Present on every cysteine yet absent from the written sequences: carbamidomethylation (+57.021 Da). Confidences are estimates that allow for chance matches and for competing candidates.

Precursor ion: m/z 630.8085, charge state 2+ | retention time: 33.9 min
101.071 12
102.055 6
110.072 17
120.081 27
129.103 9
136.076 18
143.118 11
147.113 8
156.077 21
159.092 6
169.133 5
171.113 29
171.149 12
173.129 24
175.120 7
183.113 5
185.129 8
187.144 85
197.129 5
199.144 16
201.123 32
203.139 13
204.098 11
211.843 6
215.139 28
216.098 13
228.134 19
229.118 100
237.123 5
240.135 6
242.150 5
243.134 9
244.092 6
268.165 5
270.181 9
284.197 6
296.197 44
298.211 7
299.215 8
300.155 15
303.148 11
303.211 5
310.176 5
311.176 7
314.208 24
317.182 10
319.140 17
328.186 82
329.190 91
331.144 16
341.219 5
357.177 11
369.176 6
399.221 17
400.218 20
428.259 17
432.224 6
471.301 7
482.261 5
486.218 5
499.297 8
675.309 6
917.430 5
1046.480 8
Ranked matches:
  TLEEINELYH, probability 0.90
Chemical formula: C56H85N13O20 | Theoretical neutral mass: 1259.6034 Da | Bond coverage: 6 of 9 | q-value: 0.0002 | Source protein: Inorganic phosphate transporter PHO84 (PHO84, P25297) | Residues: 549-558 | Taxon: Saccharomyces cerevisiae | Neutral mass: 1259.602 Da | Specificity: one end was not made by the enzyme | Order taken from the database: T1-L2, E4-I5, N6-E7
Explained peaks: [(102.06, "imm. E"), (110.07, "imm. H"), (136.08, "imm. Y"), (156.08, "y1"), (187.14, "a2"), (197.13, "b2-H2O"), (215.14, "b2"), (319.14, "y2"), (357.18, "internal-EIN"), (432.22, "y3"), (486.22, "internal-EEIN"), (675.31, "y5"), (917.43, "y7"), (1046.48, "y8")]

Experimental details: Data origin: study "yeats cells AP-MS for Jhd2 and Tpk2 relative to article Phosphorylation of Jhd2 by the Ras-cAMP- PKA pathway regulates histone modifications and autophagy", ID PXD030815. Species: Saccharomyces cerevisiae. Sample details: material: affinity-purified protein complexes from cell lysate; medium: YPD rich medium; time: grown to OD600 1.0; extract: anti-FLAG or IgG bead affinity purification, on-bead trypsin digest. Enzymatic digestion was performed using trypsin. Note that the data were acquired on Q Exactive HF with HCD fragmentation.